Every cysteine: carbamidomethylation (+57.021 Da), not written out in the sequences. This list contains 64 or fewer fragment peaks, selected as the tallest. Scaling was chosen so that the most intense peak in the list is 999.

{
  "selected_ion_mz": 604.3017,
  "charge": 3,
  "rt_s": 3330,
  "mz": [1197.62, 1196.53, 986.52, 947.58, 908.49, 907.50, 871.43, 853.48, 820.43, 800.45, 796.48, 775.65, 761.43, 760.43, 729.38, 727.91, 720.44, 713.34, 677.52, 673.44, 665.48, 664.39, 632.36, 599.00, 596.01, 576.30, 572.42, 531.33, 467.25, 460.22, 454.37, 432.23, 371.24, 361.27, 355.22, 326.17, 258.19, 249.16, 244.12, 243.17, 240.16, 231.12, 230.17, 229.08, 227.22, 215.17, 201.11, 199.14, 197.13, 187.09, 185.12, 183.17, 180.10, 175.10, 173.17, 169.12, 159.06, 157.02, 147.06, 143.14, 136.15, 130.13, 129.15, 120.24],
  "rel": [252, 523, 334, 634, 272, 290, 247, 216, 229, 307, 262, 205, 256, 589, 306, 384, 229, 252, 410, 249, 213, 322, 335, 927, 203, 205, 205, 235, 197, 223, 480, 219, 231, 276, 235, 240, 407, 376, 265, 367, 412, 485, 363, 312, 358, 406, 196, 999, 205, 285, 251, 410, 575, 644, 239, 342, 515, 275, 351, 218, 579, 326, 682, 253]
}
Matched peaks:
* 175.10 = y1 +R
* 576.30 = y4 +SWQ
* 713.34 = y5 +H
* 800.45 = y6 +S
* 871.43 = y7 +A
* 986.52 = y8 +D
* 1196.53 = y10 +PL
* 599.00 = y10++
* 664.39 = y11++ +M
* 227.22 = b2 +II
* 157.02 = y1-H2O
* 467.25 = b4-NH3
* 199.14 = a2
* 159.06 = imm W
* 1197.62 = y10 13C
Top hit: IIEQMPLDASHSWQR
Confidence: 99%
Modifications: none
Calculated monoisotopic mass: 1809.8832 Da
Bond coverage: 9 of 14

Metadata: This one is from Mycolicibacterium smegmatis. Experimental condition: material: whole cells; medium: Middlebrook 7H9; time: mid-exponential phase (OD600 0.8); genotype: wild type. Proteins were proteolysed with trypsin. Instrument for these spectra: Orbitrap Fusion. Fragment tolerance: 0.5 m/z.